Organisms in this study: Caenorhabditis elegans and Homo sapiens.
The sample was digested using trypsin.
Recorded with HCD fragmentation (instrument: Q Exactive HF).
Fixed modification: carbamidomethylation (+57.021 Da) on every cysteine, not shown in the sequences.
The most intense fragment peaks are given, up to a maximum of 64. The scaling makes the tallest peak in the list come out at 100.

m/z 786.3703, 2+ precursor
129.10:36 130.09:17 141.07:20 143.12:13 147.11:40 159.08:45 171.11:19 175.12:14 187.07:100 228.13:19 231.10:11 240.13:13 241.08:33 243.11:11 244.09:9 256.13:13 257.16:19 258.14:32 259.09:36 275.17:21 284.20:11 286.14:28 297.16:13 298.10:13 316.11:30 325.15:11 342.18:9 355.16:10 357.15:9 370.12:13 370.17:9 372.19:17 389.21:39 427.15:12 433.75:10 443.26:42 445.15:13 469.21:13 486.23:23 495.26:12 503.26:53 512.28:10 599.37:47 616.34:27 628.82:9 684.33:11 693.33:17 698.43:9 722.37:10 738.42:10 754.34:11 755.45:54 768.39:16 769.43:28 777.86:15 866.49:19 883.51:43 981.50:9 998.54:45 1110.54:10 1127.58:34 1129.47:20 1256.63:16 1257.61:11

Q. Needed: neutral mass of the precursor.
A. Result 1570.726 Da; calc: (m/z − 1.00728) × 2.

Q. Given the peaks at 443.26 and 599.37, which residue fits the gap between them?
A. The interval measures 156.11 and matches arginine (R), residue mass 156.10.

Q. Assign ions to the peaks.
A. y_1 +K (147.11); y_2 +Q (275.17); y_4 +PA (443.26); y_5 +R (599.37); y_6 +V (698.43); y_7 +G (755.45); y_8 +Q (883.51); y_9 +D (998.54); y_10 +E (1127.58); y_11 +E (1256.63); y_11++ (628.82); y_12++ +E (693.33); b_2 +GE (187.07); b_3 +E (316.11); b_4 +E (445.15); b_10 (1129.47); y_1-H2O (129.10); y_1-NH3 (130.09); y_2-H2O (257.16); y_2-NH3 (258.14); y_7-NH3 (738.42); y_8-NH3 (866.49); y_8-NH3++ (433.75); y_9-NH3 (981.50); y_10-NH3 (1110.54); y_12-H2O++ (684.33); b_3-H2O (298.10); b_4-H2O (427.15); a_2 (159.08); prec-NH3++ (777.86); int(EE-CO) (231.10); int(EE-H2O) (241.08); int(DQ) (244.09); int(EE) (259.09); int(PAQ) (297.16)

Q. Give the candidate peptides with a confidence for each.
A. GEEEEDQGVRPAQK - 99%

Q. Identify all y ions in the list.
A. y1, y2, y4, y5, y6, y7, y8, y9, y10, y11 and y12.

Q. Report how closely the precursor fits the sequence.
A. Calculated m/z 786.3684 implies an error of +2.4 ppm.

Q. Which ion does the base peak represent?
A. The identity of the m/z 187.07 peak is b_2: the first 2 residues (GE), charge 1+.

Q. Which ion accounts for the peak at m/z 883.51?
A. Assignment for m/z 883.51: y_8, i.e. the last 8 residues (QGVRPAQK), charge 1+.